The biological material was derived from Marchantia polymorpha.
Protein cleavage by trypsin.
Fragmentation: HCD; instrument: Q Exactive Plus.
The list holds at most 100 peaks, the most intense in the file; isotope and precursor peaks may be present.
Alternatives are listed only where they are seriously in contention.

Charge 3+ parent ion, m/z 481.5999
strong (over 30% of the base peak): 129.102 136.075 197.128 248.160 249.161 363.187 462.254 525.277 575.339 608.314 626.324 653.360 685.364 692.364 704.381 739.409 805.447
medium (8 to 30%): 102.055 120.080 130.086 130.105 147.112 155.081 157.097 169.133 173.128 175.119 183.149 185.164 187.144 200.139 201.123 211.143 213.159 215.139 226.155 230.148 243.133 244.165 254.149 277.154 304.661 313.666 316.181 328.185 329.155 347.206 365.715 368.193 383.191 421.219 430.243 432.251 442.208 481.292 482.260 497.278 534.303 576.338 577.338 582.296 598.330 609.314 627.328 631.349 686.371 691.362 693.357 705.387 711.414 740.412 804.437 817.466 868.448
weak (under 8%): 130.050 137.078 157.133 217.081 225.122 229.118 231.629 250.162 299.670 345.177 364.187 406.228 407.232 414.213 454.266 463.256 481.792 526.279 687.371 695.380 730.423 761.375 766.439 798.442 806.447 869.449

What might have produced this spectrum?
1. DGRPVTIELVDTK (almost certain, 99%)

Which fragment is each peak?
| m/z | ion |
|---|---|
| 147.11 | y1 |
| 248.16 | y2 |
| 363.19 | y3 |
| 462.25 | y4 |
| 231.63 | y4²⁺ |
| 575.34 | y5 |
| 704.38 | y6 |
| 817.47 | y7 |
| 329.16 | b3 |
| 525.28 | b5 |
| 626.32 | b6 |
| 313.67 | b6²⁺ |
| 739.41 | b7 |
| 868.45 | b8 |
| 129.10 | y1-H2O |
| 130.09 | y1-NH3 |
| 230.15 | y2-H2O |
| 345.18 | y3-H2O |
| 608.31 | b6-H2O |
| 304.66 | b6-H2O²⁺ |
| 497.28 | a5 |
| 598.33 | a6 |
| 711.41 | a7 |
| 328.19 | LVD internal |
| 102.06 | imm E |
| 130.11 | y1-H2O isotope |
| 364.19 | y3 isotope |
| 463.26 | y4 isotope |
| 526.28 | b5 isotope |
| 576.34 | y5 isotope |
| 577.34 | y5 2nd isotope |
| 609.31 | b6-H2O isotope |
| 627.33 | b6 isotope |
| 705.39 | y6 isotope |
| 740.41 | b7 isotope |
| 869.45 | b8 isotope |

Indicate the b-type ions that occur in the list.
b3, b5, b6, b7 and b8.

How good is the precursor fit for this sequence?
Compared with the calculated m/z (481.5998), the error amounts to +0.1 ppm.